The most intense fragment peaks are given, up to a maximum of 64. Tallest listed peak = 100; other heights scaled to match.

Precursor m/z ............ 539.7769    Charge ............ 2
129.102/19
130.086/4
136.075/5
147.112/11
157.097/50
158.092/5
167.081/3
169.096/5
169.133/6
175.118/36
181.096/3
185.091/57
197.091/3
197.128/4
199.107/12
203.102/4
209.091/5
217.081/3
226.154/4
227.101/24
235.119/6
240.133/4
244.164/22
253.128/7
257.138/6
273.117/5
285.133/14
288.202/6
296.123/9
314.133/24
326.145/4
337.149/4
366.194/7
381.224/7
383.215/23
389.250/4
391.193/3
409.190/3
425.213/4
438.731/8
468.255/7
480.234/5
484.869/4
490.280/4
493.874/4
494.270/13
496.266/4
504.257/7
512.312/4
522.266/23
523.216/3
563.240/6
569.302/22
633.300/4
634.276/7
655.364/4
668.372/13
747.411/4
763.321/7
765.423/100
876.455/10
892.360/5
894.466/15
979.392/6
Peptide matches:
1. SPEPVTSHPK (0.99)
Modifications: none
Theoretical neutral mass: 1077.5455 Da
Precursor error: -5.8 ppm
Protein's organism: Mus musculus
Observed mass: 1077.539 Da
Identified fragments:
  129.102 y1-H2O
  130.086 y1-NH3
  147.112 y1
  157.097 a2
  167.081 b2-H2O
  169.133 internal PV-CO
  185.091 b2
  197.128 internal PV
  199.107 internal PE-CO
  209.091 internal PE-H2O
  226.154 y2-H2O
  227.101 internal PE
  235.119 internal HP
  244.164 y2
  296.123 b3-H2O
  314.133 b3
  326.145 internal TSH
  381.224 y3
  383.215 y7 2+
  409.190 b8-H2O 2+
  425.213 internal VTSH
  438.731 y8-H2O 2+
  468.255 y4
  496.266 y9 2+
  522.266 internal PVTSH
  569.302 y5
  668.372 y6
  747.411 y7-H2O
  765.423 y7
  876.455 y8-H2O
  894.466 y8

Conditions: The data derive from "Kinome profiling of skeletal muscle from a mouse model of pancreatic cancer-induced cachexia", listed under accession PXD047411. Biological source: Mus musculus. Sample details: strain: C57BL/6J; material: quadriceps muscle; extract: multiplexed kinase inhibitor bead enrichment. The peptides come from proteins digested with trypsin. The instrument in this experiment was Q Exactive HF; ions were fragmented by HCD.